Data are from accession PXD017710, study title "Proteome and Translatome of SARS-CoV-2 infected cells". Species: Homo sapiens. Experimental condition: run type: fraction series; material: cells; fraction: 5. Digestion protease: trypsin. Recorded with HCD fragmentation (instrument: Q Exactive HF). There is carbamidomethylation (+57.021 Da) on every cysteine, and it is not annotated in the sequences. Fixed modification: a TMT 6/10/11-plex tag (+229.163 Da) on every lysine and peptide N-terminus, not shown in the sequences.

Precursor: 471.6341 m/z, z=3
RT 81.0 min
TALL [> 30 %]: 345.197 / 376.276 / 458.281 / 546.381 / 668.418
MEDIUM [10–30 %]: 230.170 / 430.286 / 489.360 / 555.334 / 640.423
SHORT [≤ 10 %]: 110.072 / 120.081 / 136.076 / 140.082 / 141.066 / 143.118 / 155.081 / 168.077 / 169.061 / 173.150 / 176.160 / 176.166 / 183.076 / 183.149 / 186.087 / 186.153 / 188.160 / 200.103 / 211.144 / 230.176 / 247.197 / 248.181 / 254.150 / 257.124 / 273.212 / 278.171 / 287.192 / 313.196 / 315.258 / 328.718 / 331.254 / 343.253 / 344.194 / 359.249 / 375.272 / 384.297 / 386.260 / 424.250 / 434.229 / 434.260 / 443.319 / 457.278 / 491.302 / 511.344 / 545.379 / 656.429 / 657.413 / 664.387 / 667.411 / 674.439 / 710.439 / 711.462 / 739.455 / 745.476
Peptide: DLPLAQGIK, 0.99
Precursor mass error: +0.0 ppm | Matched intensity: 78% | Bonds covered: 8 of 8 | Species: Homo sapiens | Neutral mass: 1411.880 Da | Residues whose order the peaks leave open: none
Peak labels: y1 +K at 376.28, y2 +I at 489.36, y3 +G at 546.38, y4 +Q at 674.44, y5 +A at 745.48, b1 +D at 345.20, b2 +L at 458.28, b3 +P at 555.33, b4 +L at 668.42, b5 +A at 739.46, y1-NH3 at 359.25, y4-H2O at 656.43, y4-NH3 at 657.41, a2 at 430.29, a4 at 640.42, a5 at 711.46, internal-LP-CO at 183.15, internal-QG at 186.09, internal-AQ at 200.10, internal-LP at 211.14, internal-AQG at 257.12, cleaved tag at 230.17